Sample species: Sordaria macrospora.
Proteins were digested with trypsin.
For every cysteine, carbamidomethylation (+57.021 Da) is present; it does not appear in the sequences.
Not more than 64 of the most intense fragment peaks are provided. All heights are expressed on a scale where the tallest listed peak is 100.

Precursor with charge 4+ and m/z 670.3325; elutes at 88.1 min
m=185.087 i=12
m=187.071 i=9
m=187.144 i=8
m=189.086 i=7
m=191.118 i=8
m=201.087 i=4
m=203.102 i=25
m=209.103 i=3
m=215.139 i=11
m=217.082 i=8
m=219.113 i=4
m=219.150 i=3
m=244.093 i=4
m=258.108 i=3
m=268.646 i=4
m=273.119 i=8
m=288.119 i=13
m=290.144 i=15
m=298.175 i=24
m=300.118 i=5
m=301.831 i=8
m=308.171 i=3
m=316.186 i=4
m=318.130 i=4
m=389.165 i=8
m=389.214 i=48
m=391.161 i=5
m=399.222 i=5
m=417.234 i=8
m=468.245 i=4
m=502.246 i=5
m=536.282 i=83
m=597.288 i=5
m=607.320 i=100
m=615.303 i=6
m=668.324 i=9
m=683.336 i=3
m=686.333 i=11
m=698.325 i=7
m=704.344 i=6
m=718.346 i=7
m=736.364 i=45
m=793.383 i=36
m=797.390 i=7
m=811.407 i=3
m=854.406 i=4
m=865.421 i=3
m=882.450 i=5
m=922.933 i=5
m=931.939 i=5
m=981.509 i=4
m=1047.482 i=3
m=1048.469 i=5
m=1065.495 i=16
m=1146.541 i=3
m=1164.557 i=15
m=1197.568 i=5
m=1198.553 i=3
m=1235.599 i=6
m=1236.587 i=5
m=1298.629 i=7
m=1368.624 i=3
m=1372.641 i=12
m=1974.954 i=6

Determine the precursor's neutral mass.
The neutral mass is 2677.301 Da, from (m/z − 1.00728) × 4.

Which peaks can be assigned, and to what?
GE internal 187.071, TI-CO internal 187.144, TS internal 189.086, AF-CO internal 191.118, EA internal 201.087, b2 203.102, HA internal 209.103, TI internal 215.139, SE internal 217.082, AF internal 219.113, NE internal 244.093, GEA internal 258.108, y4++ 268.646, y2-NH3 273.119, SEA internal 288.119, y2 290.144, b3-H2O 298.175, TSE-H2O internal 300.118, VHA internal 308.171, b3 316.186, TSE internal 318.130, TSEA internal 389.165, y3 389.214, NEF internal 391.161, b4-H2O 399.222, b4 417.234, y4 536.282, y5 607.320, b6-H2O 615.303, b7-H2O 686.333, b7 704.344, y6-H2O 718.346, y6 736.364, y7 793.383, y16-H2O++ 865.421, y17-NH3++ 922.933, y10-H2O 1047.482, y10-NH3 1048.469, y10 1065.495, y11-H2O 1146.541, y11 1164.557, y12 1235.599, y18 1974.954

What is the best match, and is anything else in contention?
TTITSEAINEFVHAVGNTGEAFVDR [confident]

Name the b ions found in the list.
b2, b3, b4 and b7.